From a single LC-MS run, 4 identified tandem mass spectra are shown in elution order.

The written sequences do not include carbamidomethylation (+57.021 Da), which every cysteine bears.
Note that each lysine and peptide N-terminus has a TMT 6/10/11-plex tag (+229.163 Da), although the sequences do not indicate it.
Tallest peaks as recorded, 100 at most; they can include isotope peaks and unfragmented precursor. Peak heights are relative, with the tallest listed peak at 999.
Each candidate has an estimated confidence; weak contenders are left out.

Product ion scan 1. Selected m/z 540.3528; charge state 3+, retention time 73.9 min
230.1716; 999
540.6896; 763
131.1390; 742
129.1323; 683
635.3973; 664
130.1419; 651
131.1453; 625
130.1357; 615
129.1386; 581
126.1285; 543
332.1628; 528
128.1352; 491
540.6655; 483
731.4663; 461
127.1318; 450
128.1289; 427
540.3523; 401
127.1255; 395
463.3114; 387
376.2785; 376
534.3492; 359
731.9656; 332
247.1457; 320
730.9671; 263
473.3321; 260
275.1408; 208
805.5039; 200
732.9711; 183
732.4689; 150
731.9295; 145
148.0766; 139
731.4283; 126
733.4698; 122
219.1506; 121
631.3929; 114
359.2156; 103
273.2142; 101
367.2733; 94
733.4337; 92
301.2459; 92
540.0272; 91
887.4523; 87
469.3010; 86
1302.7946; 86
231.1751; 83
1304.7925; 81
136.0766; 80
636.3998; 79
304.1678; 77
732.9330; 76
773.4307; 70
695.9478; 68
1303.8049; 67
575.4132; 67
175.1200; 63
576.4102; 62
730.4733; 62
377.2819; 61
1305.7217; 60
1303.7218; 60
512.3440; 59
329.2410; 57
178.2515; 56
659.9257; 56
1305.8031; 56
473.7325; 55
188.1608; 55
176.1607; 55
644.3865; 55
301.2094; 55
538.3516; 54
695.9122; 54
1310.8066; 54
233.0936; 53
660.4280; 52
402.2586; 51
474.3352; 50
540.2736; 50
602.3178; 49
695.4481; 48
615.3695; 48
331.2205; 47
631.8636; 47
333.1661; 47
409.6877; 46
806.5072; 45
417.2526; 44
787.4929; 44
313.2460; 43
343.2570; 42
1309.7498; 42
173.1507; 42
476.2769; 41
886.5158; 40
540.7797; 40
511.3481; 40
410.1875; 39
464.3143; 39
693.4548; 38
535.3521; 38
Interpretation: ATLEEIKK, probability 0.90
Error: +5.7 ppm | Bonds covered: 6 of 7 | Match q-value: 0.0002
Marked peaks: 126.1285 is tag reporter | 127.1255 is tag reporter | 127.1318 is tag reporter | 128.1289 is tag reporter | 128.1352 is tag reporter | 129.1323 is tag reporter | 129.1386 is tag reporter | 130.1357 is tag reporter | 130.1419 is tag reporter | 131.1390 is tag reporter | 131.1453 is tag reporter | 230.1716 is whole tag | 231.1751 is whole tag 13C | 273.2142 is a1 | 301.2094 is b1 | 367.2733 is y2²⁺ | 376.2785 is y1 | 377.2819 is y1 13C | 402.2586 is b2 | 534.3492 is precursor-H2O³⁺ | 540.3523 is precursor³⁺ | 540.6896 is precursor³⁺ 13C | 644.3865 is b4 | 659.9257 is y7²⁺ | 660.4280 is y7²⁺ 13C | 773.4307 is b5 | 886.5158 is b6

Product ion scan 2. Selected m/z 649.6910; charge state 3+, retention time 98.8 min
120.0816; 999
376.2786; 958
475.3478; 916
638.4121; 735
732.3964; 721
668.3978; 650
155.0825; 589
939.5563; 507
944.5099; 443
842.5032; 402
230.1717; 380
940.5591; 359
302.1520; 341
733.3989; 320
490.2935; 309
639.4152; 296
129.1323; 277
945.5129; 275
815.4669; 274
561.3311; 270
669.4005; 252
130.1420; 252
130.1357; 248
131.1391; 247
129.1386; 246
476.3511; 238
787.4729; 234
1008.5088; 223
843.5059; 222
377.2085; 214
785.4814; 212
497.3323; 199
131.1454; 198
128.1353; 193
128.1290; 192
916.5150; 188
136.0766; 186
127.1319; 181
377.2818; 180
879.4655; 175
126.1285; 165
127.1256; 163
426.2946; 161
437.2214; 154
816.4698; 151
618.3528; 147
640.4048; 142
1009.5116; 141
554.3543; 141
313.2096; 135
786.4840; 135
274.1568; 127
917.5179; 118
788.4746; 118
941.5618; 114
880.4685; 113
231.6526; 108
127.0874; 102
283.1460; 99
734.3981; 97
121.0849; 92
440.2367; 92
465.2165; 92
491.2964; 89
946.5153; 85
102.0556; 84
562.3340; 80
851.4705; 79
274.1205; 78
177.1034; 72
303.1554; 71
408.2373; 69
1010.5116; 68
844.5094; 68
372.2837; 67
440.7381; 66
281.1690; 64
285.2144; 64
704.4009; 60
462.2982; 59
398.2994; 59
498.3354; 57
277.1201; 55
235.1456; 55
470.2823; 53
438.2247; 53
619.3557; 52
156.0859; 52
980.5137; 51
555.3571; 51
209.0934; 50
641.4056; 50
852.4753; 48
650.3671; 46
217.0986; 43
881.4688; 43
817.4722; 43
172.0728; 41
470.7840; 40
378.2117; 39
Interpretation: M[Oxidation]IAGNFEPGFYVK, probability 0.99
Error: +6.9 ppm | Bonds covered: 12 of 12 | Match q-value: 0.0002
Marked peaks: 102.0556 is immonium E | 120.0816 is immonium F | 121.0849 is immonium F 13C | 126.1285 is tag reporter | 127.0874 is int. PG-CO | 127.1256 is tag reporter | 127.1319 is tag reporter | 128.1290 is tag reporter | 128.1353 is tag reporter | 129.1323 is tag reporter | 129.1386 is tag reporter | 130.1357 is tag reporter | 130.1420 is tag reporter | 131.1391 is tag reporter | 131.1454 is tag reporter | 136.0766 is immonium Y | 155.0825 is int. PG | 156.0859 is int. PG 13C | 172.0728 is int. GN | 230.1717 is whole tag | 277.1201 is int. FE | 302.1520 is int. PGF | 303.1554 is int. PGF 13C | 376.2786 is y1 | 377.2085 is b1 | 377.2818 is y1 13C | 378.2117 is b1 13C | 426.2946 is b2-CH4SO | 462.2982 is a2 | 465.2165 is int. PGFY | 470.2823 is y6²⁺ | 470.7840 is y6²⁺ 13C | 475.3478 is y2 | 476.3511 is y2 13C | 490.2935 is b2 | 491.2964 is b2 13C | 497.3323 is b3-CH4SO | 498.3354 is b3-CH4SO 13C | 554.3543 is b4-CH4SO | 555.3571 is b4-CH4SO 13C | 561.3311 is b3 | 562.3340 is b3 13C | 618.3528 is b4 | 619.3557 is b4 13C | 638.4121 is y3 | 639.4152 is y3 13C | 668.3978 is b5-CH4SO | 669.4005 is b5-CH4SO 13C | 704.4009 is a5 | 732.3964 is b5 | 733.3989 is b5 13C | 734.3981 is b5 13C2 | 785.4814 is y4 | 786.4840 is y4 13C | 815.4669 is b6-CH4SO | 816.4698 is b6-CH4SO 13C | 817.4722 is b6-CH4SO 13C2 | 842.5032 is y5 | 843.5059 is y5 13C | 844.5094 is y5 13C2 | 851.4705 is a6 | 852.4753 is a6 13C | 879.4655 is b6 | 880.4685 is b6 13C | 881.4688 is b6 13C2 | 939.5563 is y6 | 940.5591 is y6 13C | 941.5618 is y6 13C2 | 944.5099 is b7-CH4SO | 945.5129 is b7-CH4SO 13C | 946.5153 is b7-CH4SO 13C2 | 980.5137 is a7 | 1008.5088 is b7 | 1009.5116 is b7 13C | 1010.5116 is b7 13C2

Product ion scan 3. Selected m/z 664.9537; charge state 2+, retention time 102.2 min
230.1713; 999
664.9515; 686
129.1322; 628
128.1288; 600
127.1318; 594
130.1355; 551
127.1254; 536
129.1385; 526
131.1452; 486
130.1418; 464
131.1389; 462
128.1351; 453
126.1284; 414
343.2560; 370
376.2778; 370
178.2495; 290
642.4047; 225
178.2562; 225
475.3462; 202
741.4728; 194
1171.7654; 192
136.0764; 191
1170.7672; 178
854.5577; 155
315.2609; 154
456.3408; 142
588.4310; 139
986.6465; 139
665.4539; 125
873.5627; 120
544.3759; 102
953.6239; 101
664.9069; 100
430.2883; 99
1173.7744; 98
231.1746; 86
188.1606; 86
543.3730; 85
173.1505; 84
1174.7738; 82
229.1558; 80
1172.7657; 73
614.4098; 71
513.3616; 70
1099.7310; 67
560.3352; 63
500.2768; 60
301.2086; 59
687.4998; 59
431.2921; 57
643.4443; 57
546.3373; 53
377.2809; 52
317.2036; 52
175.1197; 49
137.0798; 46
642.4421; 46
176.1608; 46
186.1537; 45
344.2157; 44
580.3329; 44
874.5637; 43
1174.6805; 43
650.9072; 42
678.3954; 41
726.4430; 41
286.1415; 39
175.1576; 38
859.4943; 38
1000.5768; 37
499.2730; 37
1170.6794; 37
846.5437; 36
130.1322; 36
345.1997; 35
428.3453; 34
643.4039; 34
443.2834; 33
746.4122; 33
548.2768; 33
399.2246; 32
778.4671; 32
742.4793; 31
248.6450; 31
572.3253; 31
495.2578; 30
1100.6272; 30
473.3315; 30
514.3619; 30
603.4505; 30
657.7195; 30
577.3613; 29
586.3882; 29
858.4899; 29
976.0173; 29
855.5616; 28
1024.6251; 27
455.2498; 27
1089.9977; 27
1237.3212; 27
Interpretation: LIGEVLVK, probability 0.99
Error: +6.3 ppm | Bonds covered: 7 of 7 | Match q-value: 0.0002
Marked peaks: 126.1284 is tag reporter | 127.1254 is tag reporter | 127.1318 is tag reporter | 128.1288 is tag reporter | 128.1351 is tag reporter | 129.1322 is tag reporter | 129.1385 is tag reporter | 130.1322 is tag reporter | 130.1355 is tag reporter | 130.1418 is tag reporter | 131.1389 is tag reporter | 131.1452 is tag reporter | 230.1713 is whole tag | 231.1746 is whole tag 13C | 286.1415 is int. GEV | 315.2609 is a1 | 343.2560 is b1 | 376.2778 is y1 | 377.2809 is y1 13C | 399.2246 is int. IGEV | 428.3453 is a2 | 456.3408 is b2 | 475.3462 is y2 | 513.3616 is b3 | 514.3619 is b3 13C | 588.4310 is y3 | 614.4098 is a4 | 642.4047 is b4 | 643.4039 is b4 13C | 664.9515 is precursor²⁺ | 665.4539 is precursor²⁺ 13C | 687.4998 is y4 | 741.4728 is b5 | 742.4793 is b5 13C | 854.5577 is b6 | 855.5616 is b6 13C | 873.5627 is y6 | 874.5637 is y6 13C | 953.6239 is b7 | 986.6465 is y7

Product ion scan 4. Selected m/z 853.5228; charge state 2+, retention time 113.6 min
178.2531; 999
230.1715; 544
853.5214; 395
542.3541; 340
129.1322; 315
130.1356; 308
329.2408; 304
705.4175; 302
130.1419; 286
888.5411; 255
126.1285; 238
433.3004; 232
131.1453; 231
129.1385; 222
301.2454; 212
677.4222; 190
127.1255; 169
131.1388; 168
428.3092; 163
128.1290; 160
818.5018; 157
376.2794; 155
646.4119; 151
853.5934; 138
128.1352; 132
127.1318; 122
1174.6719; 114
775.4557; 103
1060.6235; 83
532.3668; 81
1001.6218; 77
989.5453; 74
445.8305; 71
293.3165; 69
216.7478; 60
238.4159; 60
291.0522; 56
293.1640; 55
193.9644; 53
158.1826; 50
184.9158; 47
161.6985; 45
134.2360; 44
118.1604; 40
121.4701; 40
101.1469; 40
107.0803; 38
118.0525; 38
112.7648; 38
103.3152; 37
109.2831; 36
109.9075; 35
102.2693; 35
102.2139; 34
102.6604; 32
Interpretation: VVNYILENVGK, probability 0.99
Error: +7.6 ppm | Bonds covered: 10 of 10 | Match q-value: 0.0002
Marked peaks: 126.1285 is tag reporter | 127.1255 is tag reporter | 127.1318 is tag reporter | 128.1290 is tag reporter | 128.1352 is tag reporter | 129.1322 is tag reporter | 129.1385 is tag reporter | 130.1356 is tag reporter | 130.1419 is tag reporter | 131.1388 is tag reporter | 131.1453 is tag reporter | 230.1715 is whole tag | 301.2454 is a1 | 329.2408 is b1 | 376.2794 is y1 | 428.3092 is b2 | 433.3004 is y2 | 532.3668 is y3 | 542.3541 is b3 | 646.4119 is y4 | 677.4222 is a4 | 705.4175 is b4 | 775.4557 is y5 | 818.5018 is b5 | 853.5214 is precursor²⁺ | 888.5411 is y6 | 1001.6218 is y7 | 1060.6235 is b7 | 1174.6719 is b8

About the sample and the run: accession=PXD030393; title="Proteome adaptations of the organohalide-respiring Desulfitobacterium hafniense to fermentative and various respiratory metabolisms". The sample was prepared from Desulfitobacterium hafniense DCB-2. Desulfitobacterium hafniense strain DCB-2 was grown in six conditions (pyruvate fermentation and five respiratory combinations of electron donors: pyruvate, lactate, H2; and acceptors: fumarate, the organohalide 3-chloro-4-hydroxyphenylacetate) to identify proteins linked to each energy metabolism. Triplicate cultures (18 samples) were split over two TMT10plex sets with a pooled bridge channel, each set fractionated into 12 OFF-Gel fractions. Recorded for this sample: strain: DCB-2; material: cells; extract: OFF-Gel peptide fraction; fraction: 07. Proteins were subjected to digestion with trypsin. The instrument in this experiment was Orbitrap Fusion Lumos; ions were fragmented by HCD.